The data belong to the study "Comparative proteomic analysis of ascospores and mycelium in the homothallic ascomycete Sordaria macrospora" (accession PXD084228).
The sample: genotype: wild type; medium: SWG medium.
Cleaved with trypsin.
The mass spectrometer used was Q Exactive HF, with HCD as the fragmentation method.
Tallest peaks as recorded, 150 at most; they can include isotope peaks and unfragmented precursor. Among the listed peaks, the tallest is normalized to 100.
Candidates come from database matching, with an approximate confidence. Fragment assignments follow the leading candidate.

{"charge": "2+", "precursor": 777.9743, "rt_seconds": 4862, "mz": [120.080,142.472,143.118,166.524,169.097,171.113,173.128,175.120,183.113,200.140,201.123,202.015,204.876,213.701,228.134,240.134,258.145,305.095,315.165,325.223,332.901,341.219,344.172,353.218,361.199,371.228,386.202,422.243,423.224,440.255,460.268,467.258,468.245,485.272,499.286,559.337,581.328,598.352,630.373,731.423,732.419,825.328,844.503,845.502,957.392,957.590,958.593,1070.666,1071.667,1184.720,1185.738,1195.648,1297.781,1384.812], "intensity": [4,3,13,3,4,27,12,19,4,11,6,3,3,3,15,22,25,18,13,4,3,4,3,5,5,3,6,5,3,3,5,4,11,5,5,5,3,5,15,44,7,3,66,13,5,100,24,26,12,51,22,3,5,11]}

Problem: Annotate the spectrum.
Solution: 175.120 is y1 +R, 361.199 is y2 +W, 460.268 is y3 +V, 559.337 is y4 +V, 630.373 is y5 +A, 731.423 is y6 +T, 844.503 is y7 +L, 957.590 is y8 +L, 1070.666 is y9 +I, 1184.720 is y10 +N, 1297.781 is y11 +L, 171.113 is b2 +VA, 258.145 is b3 +S, 371.228 is b4 +L, 485.272 is b5 +N, 598.352 is b6 +I, 344.172 is y2-NH3, 240.134 is b3-H2O, 353.218 is b4-H2O, 467.258 is b5-H2O, 468.245 is b5-NH3, 581.328 is b6-NH3, 143.118 is a2, 173.128 is int(SL-CO), 183.113 is int(SL-H2O), 200.140 is int(LN-CO), 201.123 is int(SL), 228.134 is int(LN), 315.165 is int(SLN), 341.219 is int(LNI), 386.202 is int(ASLN), 732.419 is y6 M+1, 845.502 is y7 M+1, 958.593 is y8 M+1, 1071.667 is y9 M+1

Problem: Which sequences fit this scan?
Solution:
1) VASLNILLTAVVWR	very high

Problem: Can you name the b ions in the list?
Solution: b2, b3, b4, b5 and b6.

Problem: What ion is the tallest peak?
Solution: mz=957.590; ion=y8; description=the last 8 residues (LLTAVVWR), charge 1+